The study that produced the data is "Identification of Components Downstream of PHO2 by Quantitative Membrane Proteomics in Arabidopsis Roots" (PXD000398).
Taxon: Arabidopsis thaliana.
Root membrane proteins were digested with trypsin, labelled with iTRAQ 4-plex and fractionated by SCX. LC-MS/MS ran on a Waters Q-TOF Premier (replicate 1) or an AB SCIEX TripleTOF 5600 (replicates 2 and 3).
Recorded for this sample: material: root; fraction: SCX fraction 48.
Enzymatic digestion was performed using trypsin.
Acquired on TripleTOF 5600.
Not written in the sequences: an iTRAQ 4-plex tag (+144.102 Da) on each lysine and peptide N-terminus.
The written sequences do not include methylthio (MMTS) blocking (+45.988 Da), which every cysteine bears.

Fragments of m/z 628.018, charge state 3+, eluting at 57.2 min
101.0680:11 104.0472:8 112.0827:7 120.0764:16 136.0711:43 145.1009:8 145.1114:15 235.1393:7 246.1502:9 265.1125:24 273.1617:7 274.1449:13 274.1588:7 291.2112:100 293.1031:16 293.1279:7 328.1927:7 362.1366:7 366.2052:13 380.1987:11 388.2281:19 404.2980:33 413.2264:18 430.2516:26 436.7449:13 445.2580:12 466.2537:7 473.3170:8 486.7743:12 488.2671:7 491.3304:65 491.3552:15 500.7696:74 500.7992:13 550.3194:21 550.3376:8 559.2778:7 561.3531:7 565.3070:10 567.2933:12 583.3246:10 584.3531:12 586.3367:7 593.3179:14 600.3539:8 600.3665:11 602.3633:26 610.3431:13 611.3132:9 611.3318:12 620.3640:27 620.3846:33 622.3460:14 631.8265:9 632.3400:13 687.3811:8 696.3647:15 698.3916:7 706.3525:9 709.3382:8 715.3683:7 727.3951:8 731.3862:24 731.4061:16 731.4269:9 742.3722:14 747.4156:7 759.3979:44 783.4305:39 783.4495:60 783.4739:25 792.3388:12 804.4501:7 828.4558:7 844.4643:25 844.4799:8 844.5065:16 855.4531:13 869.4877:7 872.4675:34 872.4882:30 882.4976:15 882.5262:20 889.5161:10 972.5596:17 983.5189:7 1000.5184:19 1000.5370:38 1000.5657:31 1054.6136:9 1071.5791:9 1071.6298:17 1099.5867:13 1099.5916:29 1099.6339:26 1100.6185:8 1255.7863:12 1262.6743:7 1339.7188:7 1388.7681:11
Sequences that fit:
1) ERPTMIQVYESLK (99%)
Calculated mass: 1881.0274 Da
Explained intensity: 42%
Cleavages seen: 9 of 12
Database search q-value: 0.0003
Observed mass: 1881.032 Da
Labelled peaks:
mz,ion
291.2112,y1+
404.2980,y2+
491.3304,y3+
620.3640,y4+
783.4305,y5+
882.4976,y6+
430.2516,b2+
759.3979,b5+
380.1987,b5++
872.4882,b6+
436.7449,b6++
1000.5370,b7+
500.7696,b7++
1099.5916,b8+
1262.6743,b9+
631.8265,b9++
696.3647,b10++
473.3170,y3-H2O+
602.3633,y4-H2O+
413.2264,b2-NH3+
610.3431,b4-H2O+
611.3318,b4-NH3+
742.3722,b5-NH3+
855.4531,b6-NH3+
983.5189,b7-NH3+
844.4799,a6+
622.3460,prec-NH3+++